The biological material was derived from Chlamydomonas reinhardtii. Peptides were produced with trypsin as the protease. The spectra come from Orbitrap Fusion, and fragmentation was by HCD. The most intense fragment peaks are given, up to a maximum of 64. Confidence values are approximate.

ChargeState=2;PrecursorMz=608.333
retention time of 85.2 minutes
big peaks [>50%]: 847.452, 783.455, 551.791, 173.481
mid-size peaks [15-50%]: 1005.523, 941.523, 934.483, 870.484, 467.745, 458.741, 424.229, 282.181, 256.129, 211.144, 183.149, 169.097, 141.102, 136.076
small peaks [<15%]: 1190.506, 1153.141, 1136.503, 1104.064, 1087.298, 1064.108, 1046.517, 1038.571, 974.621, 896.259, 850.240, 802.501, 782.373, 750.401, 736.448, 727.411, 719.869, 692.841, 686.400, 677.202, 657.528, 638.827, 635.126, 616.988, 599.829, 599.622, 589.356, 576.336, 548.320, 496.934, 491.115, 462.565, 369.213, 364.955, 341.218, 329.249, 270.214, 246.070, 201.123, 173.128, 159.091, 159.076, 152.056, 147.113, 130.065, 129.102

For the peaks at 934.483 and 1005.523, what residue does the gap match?
They sit 71.040 apart, and that matches alanine (A) (residue mass 71.037).

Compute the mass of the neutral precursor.
The m/z less the proton mass (1.00728), all multiplied by 2, is 1214.651 Da.

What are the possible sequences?
LPASPMAIM[Oxidation]LR - 90%; or LPASPM[Oxidation]AIMLR - 5%

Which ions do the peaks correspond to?
y(4)+ at 548.320 | y(6)+ at 750.401 | y(7)+ at 847.452 | y(7)++ at 424.229 | y(8)+ at 934.483 | y(8)++ at 467.745 | y(9)+ at 1005.523 | y(10)++ at 551.791 | b(2)+ at 211.144 | b(3)+ at 282.181 | b(4)+ at 369.213 | y(6)-CH4SO+ at 686.400 | y(7)-CH4SO+ at 783.455 | y(8)-CH4SO+ at 870.484 | y(8)-H2O++ at 458.741 | y(9)-CH4SO+ at 941.523 | y(10)-CH4SO+ at 1038.571 | a(2)+ at 183.149 | a(4)+ at 341.218 | precursor-CH4SO++ at 576.336 | int(PAS) at 256.129

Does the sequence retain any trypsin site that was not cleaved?
The peptide contains none.

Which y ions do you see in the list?
y4, y6, y7, y8, y9 and y10.